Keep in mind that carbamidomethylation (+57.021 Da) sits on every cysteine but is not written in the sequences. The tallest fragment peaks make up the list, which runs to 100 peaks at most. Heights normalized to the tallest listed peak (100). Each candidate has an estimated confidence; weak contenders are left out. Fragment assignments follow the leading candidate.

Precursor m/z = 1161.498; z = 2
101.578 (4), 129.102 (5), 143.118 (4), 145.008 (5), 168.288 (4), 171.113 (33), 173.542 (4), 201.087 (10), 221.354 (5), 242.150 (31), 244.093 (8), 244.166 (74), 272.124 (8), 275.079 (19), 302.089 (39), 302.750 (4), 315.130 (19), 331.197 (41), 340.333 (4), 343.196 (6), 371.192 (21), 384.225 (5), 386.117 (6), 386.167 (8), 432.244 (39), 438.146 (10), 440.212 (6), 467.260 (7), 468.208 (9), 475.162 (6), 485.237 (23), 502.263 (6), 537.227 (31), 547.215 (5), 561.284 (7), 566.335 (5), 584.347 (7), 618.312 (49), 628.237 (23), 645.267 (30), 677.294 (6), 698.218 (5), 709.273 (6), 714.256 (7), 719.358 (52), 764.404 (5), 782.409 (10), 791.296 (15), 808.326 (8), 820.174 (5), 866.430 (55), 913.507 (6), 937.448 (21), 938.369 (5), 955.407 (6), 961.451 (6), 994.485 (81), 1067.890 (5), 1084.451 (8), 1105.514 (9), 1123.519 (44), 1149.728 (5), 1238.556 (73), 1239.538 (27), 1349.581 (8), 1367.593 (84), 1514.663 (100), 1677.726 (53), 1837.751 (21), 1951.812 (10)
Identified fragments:
y2+ +PK: 244.166
y3+ +S: 331.197
y4+ +T: 432.244
y5+ +E: 561.284
y6+ +G: 618.312
y7+ +T: 719.358
y8+ +F: 866.430
y9+ +A: 937.448
y10+ +G: 994.485
y11+ +E: 1123.519
y12+ +D: 1238.556
y13+ +E: 1367.593
y14+ +F: 1514.663
y15+ +Y: 1677.726
y16+ +C: 1837.751
y17+ +N: 1951.812
b2+ +VA: 171.113
b3+ +A: 242.150
b4+ +E: 371.192
b5+ +N: 485.237
b6+ +C: 645.267
b7+ +Y: 808.326
b8+ +F: 955.407
b9+ +E: 1084.451
y1-H2O+: 129.102
y11-H2O+: 1105.514
y13-H2O+: 1349.581
b5-NH3+: 468.208
b6-NH3+: 628.237
b7-NH3+: 791.296
b8-NH3+: 938.369
a2+: 143.118
a4+: 343.196
internal-AE: 201.087
internal-EN: 244.093
internal-AAE: 272.124
internal-NC: 275.079
internal-AEN: 315.130
internal-AAEN: 386.167
internal-NCY: 438.146
internal-AENC: 475.162
Peptide call: VAAENCYFEDEGAFTGETSPK
Estimated probability: 0.99
Elemental formula: C100H144N24O38S; Theoretical neutral mass: 2320.9794 Da; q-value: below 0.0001; Protein match: Triosephosphate isomerase (tpiA, A0A3S6QSM0); Taxon: Liquorilactobacillus hordei; Order not fixed by the main ion series: V1-A2, P20-K21

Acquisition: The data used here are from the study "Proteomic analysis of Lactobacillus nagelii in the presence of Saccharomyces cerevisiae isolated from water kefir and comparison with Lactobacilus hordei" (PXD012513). Sample conditions: organism: Liquorilactobacillus hordei; strain: TMW 1.1822; material: whole culture cells; treatment: none (single culture); time: 10 hour; medium: water kefir medium. The proteins underwent trypsin digestion. Data were collected with HCD fragmentation on Q Exactive HF.